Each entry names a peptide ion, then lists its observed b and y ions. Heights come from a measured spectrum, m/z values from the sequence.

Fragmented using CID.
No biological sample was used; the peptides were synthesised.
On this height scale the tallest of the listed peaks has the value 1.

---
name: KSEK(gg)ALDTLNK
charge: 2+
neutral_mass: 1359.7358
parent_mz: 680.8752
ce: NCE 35
moz: [216.134,261.156,329.680,345.177,374.240,386.222,443.735,475.287,494.259,508.790,550.801,573.312,587.315,590.314,607.822,616.828,658.352,703.398,771.436,774.436,886.463,987.511,1016.573,1100.595,1145.616,1214.638,1232.648]
height: [0.01,0.27,0.02,0.05,0.08,0.01,0.03,1.00,0.03,0.08,0.06,0.06,0.15,0.35,0.11,0.42,0.21,0.23,0.27,0.33,1.00,0.12,0.21,0.43,0.10,0.28,0.50]
annotation: ["b2","y2","b5^2","b3","y3","b6^2","b7^2","y4","b8^2","y8^2","b9^2","y9^2","b4","y5","b10^2","y10^2","b5","y6","b6","y7","b7","b8","y8","b9","y9","b10","y10"]

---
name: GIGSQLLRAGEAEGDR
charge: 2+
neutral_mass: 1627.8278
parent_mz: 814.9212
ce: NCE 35
moz: [290.146,347.167,443.225,476.210,477.280,537.270,547.247,556.309,593.812,657.842,669.393,670.352,676.290,701.358,727.865,729.868,733.311,786.410,804.348,825.494,896.531,953.553,1073.533,1082.595,1153.632,1282.675,1339.696,1454.723]
height: [0.01,0.34,0.04,0.04,0.01,0.03,0.60,0.05,0.07,0.06,0.06,0.02,0.04,0.08,0.04,0.15,0.23,0.12,0.35,0.15,0.08,0.08,0.01,0.68,0.11,0.67,0.03,1.00]
annotation: ["y2","y3","b5","y4","b10^2","y10^2","y5","b6","y11^2","y12^2","b7","b14^2","y6","y13^2","b15^2","y14^2","y7","y15^2","y8","b8","b9","b10","y10","b11","b12","b13","b14","b15"]

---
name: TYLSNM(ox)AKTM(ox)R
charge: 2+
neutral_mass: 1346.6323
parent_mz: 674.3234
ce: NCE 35
moz: [265.118,322.154,378.202,385.188,423.202,442.210,465.234,485.726,542.268,551.297,579.277,587.268,622.334,623.800,726.313,769.370,797.350,883.412,925.445,970.444,1026.492,1083.529,1173.528]
height: [0.27,0.05,0.10,0.02,0.35,0.06,0.03,0.30,1.00,0.19,0.04,0.02,0.27,0.15,0.04,0.12,0.05,0.22,0.10,0.49,0.05,0.21,0.06]
annotation: ["b2","y2","b3","y6^2","y3","y7^2","b4","y8^2","y9^2","y4","b5","b10^2","y5","y10^2","b6","y6","b7","y7","b8","y8","b9","y9","b10"]

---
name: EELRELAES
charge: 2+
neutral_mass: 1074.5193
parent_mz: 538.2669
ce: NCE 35
moz: [235.092,259.092,306.130,372.177,385.706,409.224,419.214,421.224,473.746,485.746,528.278,548.256,657.320,704.357,770.404,817.441,841.441,970.484]
height: [0.11,0.05,0.11,0.01,0.01,0.01,0.03,0.07,0.02,1.00,0.06,0.01,0.03,0.06,0.22,0.07,0.31,0.07]
annotation: ["y2","b2","y3","b3","b6^2","y7^2","y4","b7^2","y8^2","b8^2","b4","y5","b5","y6","b6","y7","b7","b8"]

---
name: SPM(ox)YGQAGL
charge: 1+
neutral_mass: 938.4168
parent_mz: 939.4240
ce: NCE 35
moz: [332.127,388.219,445.241,495.191,552.212,608.304,680.271,751.308,755.339,808.329,852.392]
height: [0.03,0.02,0.03,0.18,0.12,0.25,0.58,1.00,0.39,0.27,0.06]
annotation: ["b3","y4","y5","b4","b5","y6","b6","b7","y7","b8","y8"]

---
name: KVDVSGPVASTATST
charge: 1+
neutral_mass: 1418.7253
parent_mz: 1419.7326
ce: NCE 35
moz: [442.266,529.298,567.262,586.320,638.299,683.372,737.368,782.441,834.420,853.478,891.442,940.510,978.474,1041.557,1077.542,1112.595,1192.569,1213.642,1291.638,1300.674]
height: [0.02,0.03,0.03,0.04,0.04,0.05,0.03,0.42,0.17,0.72,0.23,0.37,0.14,0.40,0.17,0.79,0.02,0.74,0.05,1.00]
annotation: ["b4","b5","y6","b6","y7","b7","y8","b8","y9","b9","y10","b10","y11","b11","y12","b12","y13","b13","y14","b14"]

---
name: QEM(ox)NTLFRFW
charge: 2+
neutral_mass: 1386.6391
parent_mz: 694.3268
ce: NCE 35
moz: [205.097,258.108,352.166,405.144,508.267,519.187,565.776,592.282,620.234,630.298,655.335,733.319,768.419,869.467,880.387,983.510,1036.488,1130.545,1183.556]
height: [0.07,0.04,0.42,0.04,1.00,0.16,0.05,0.52,0.04,0.03,0.98,0.08,0.42,0.12,0.09,0.12,0.25,0.11,0.06]
annotation: ["y1","b2","y2","b3","y3","b4","y8^2","b9^2","b5","y9^2","y4","b6","y5","y6","b7","y7","b8","y8","b9"]

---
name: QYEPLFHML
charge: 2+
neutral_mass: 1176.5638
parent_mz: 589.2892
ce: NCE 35
moz: [263.142,274.138,292.129,330.681,379.207,400.201,421.172,443.728,458.222,518.225,523.742,525.260,547.270,660.354,757.407,778.377,886.449,915.436,1046.476]
height: [0.04,0.01,0.11,0.01,0.66,0.47,0.15,0.06,0.20,0.03,0.69,0.23,0.30,0.10,1.00,0.04,0.14,0.04,0.01]
annotation: ["y2","y4^2","b2","y5^2","y6^2","y3","b3","y7^2","b7^2","b4","b8^2","y8^2","y4","y5","y6","b6","y7","b7","b8"]